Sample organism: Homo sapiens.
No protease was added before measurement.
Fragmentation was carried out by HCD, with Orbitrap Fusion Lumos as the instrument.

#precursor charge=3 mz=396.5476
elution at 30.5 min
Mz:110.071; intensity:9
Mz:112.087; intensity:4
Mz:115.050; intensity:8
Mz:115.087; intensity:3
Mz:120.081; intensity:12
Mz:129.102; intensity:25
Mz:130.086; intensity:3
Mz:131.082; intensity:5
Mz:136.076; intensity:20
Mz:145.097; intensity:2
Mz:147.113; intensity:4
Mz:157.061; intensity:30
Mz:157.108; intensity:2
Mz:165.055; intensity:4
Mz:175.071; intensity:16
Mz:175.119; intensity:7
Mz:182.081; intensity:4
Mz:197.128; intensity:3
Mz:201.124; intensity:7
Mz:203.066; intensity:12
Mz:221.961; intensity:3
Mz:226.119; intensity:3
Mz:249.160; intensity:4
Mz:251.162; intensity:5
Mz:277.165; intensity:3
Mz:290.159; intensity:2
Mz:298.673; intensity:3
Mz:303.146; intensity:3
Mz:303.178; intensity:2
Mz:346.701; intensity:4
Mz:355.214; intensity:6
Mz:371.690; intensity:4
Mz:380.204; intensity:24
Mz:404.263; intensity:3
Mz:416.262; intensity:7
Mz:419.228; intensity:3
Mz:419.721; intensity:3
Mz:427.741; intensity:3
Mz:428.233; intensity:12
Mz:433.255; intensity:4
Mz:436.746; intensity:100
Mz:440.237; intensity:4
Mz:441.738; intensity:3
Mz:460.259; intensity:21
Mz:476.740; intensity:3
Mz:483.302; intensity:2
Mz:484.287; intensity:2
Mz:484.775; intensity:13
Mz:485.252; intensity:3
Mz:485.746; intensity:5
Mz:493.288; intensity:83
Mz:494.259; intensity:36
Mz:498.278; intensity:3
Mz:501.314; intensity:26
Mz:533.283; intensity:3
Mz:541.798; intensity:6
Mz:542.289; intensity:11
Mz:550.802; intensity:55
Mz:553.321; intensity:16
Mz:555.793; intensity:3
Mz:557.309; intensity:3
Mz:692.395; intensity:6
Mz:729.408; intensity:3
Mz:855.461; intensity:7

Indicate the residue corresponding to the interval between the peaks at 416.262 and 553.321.
The residue mass of histidine (H) is 137.059, which matches the gap of 137.059.

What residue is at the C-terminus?
Leucine or isoleucine [L/I].

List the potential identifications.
{"SDLYRHQRL": "99%"}

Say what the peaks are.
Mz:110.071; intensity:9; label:Imm-H
Mz:112.087; intensity:4; label:Imm-R-NH3
Mz:115.050; intensity:8; label:unknown
Mz:115.087; intensity:3; label:unknown
Mz:120.081; intensity:12; label:unknown
Mz:129.102; intensity:25; label:unknown
Mz:130.086; intensity:3; label:unknown
Mz:131.082; intensity:5; label:unknown
Mz:136.076; intensity:20; label:Imm-Y
Mz:145.097; intensity:2; label:unknown
Mz:147.113; intensity:4; label:unknown
Mz:157.061; intensity:30; label:unknown
Mz:157.108; intensity:2; label:unknown
Mz:165.055; intensity:4; label:unknown
Mz:175.071; intensity:16; label:a2
Mz:175.119; intensity:7; label:unknown
Mz:182.081; intensity:4; label:unknown
Mz:197.128; intensity:3; label:unknown
Mz:201.124; intensity:7; label:unknown
Mz:203.066; intensity:12; label:b2
Mz:221.961; intensity:3; label:unknown
Mz:226.119; intensity:3; label:unknown
Mz:249.160; intensity:4; label:unknown
Mz:251.162; intensity:5; label:unknown
Mz:277.165; intensity:3; label:y4^2
Mz:290.159; intensity:2; label:unknown
Mz:298.673; intensity:3; label:unknown
Mz:303.146; intensity:3; label:unknown
Mz:303.178; intensity:2; label:unknown
Mz:346.701; intensity:4; label:y5-NH3^2
Mz:355.214; intensity:6; label:y5^2
Mz:371.690; intensity:4; label:unknown
Mz:380.204; intensity:24; label:unknown
Mz:404.263; intensity:3; label:unknown
Mz:416.262; intensity:7; label:y3
Mz:419.228; intensity:3; label:unknown
Mz:419.721; intensity:3; label:unknown
Mz:427.741; intensity:3; label:unknown
Mz:428.233; intensity:12; label:y6-NH3^2
Mz:433.255; intensity:4; label:internal-LYR
Mz:436.746; intensity:100; label:y6^2
Mz:440.237; intensity:4; label:unknown
Mz:441.738; intensity:3; label:unknown
Mz:460.259; intensity:21; label:unknown
Mz:476.740; intensity:3; label:unknown
Mz:483.302; intensity:2; label:unknown
Mz:484.287; intensity:2; label:unknown
Mz:484.775; intensity:13; label:y7-NH3^2
Mz:485.252; intensity:3; label:unknown
Mz:485.746; intensity:5; label:unknown
Mz:493.288; intensity:83; label:y7^2
Mz:494.259; intensity:36; label:unknown
Mz:498.278; intensity:3; label:unknown
Mz:501.314; intensity:26; label:unknown
Mz:533.283; intensity:3; label:unknown
Mz:541.798; intensity:6; label:y8-H2O^2
Mz:542.289; intensity:11; label:y8-NH3^2
Mz:550.802; intensity:55; label:y8^2
Mz:553.321; intensity:16; label:y4
Mz:555.793; intensity:3; label:unknown
Mz:557.309; intensity:3; label:unknown
Mz:692.395; intensity:6; label:y5-NH3
Mz:729.408; intensity:3; label:unknown
Mz:855.461; intensity:7; label:y6-NH3

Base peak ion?
m/z 436.746, ion y6^2, the last 6 residues (YRHQRL), charge 2+.

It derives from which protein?
Zinc finger protein 449 (ZNF449, Q6P9G9), residues 364 to 372.